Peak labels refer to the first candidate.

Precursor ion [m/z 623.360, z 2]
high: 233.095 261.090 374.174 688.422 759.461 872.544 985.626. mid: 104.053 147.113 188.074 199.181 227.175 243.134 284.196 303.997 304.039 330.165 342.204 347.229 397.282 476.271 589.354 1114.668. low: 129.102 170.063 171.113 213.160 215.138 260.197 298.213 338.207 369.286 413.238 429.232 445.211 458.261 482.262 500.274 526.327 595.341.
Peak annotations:
y1: 147.113
y2: 260.197
y3: 347.229
y4: 476.271
y5: 589.354
y6: 688.422
y7: 759.461
y8: 872.544
y9: 985.626
y10: 1114.668
b2: 261.090
b3: 374.174
y1-H2O: 129.102
y4-H2O: 458.261
a2: 233.095
internal AV: 171.113
internal LL-CO: 199.181
internal VI: 213.160
internal EL-CO: 215.138
internal LL: 227.175
internal EL: 243.134
internal LAV: 284.196
internal LLA: 298.213
internal IES: 330.165
internal VIE: 342.204
internal LLAV: 397.282
internal AVIE: 413.238
internal VIES: 429.232
Imm-M: 104.053
Best candidate: MELLAVIESLK
Estimated confidence: 99%
Also possible: -
Modifications: none
Chemical formula: C56H100N12O17S
Explained intensity: 89%
Cleavages seen: 10 of 10
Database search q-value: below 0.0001
Species: Helicobacter cinaedi
Neutral mass: 1244.705 Da

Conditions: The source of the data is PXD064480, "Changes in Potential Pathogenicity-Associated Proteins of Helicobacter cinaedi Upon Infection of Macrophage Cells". Source species: Helicobacter cinaedi CCUG 18818 = ATCC BAA-847. Recorded for this sample: strain: ATCC BAA-847. Protein digestion was performed with trypsin. Acquired on Q Exactive HF.